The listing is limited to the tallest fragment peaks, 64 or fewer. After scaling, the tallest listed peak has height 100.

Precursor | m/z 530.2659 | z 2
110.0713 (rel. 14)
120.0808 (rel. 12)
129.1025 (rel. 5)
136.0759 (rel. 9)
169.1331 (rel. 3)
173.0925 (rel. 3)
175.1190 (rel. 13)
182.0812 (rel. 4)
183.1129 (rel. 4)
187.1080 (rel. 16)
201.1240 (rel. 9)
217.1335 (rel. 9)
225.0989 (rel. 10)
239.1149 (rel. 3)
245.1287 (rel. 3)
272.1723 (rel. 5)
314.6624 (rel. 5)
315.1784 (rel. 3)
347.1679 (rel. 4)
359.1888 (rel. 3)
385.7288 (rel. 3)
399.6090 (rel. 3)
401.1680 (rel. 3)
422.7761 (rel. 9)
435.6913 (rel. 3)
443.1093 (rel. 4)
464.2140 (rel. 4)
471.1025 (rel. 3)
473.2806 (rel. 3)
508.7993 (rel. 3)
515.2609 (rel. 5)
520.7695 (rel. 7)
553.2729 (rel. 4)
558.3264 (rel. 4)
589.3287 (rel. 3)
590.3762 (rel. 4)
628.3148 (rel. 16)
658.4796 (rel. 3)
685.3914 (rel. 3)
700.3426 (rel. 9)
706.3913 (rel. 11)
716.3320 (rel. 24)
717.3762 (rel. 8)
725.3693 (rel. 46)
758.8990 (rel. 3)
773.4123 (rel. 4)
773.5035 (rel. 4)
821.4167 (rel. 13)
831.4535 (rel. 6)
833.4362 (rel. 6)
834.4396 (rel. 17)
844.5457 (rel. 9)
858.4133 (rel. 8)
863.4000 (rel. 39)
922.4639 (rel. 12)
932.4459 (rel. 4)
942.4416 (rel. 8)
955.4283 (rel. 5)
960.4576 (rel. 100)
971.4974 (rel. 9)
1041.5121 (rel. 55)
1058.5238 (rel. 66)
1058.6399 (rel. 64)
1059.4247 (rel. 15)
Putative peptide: VPFSNENPR
ID confidence: 99%
Close rivals: none
Elemental formula: C46H70N14O15; Bonds covered: 6 of 8; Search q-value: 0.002; Residues the ladder does not order: S4-N5, E6-N7
Fragment assignments:
* 960.46 = y8
* 863.40 = y7
* 716.33 = y6
* 175.12 = y1
* 120.08 = imm. F
* 942.44 = y8-H2O
* 515.26 = y4
* 272.17 = y2
* 169.13 = a2

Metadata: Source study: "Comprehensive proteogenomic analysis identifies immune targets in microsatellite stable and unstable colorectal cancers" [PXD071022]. The biological source of the sample is Homo sapiens. No protease was added before measurement. Acquisition instrument: Orbitrap Ascend.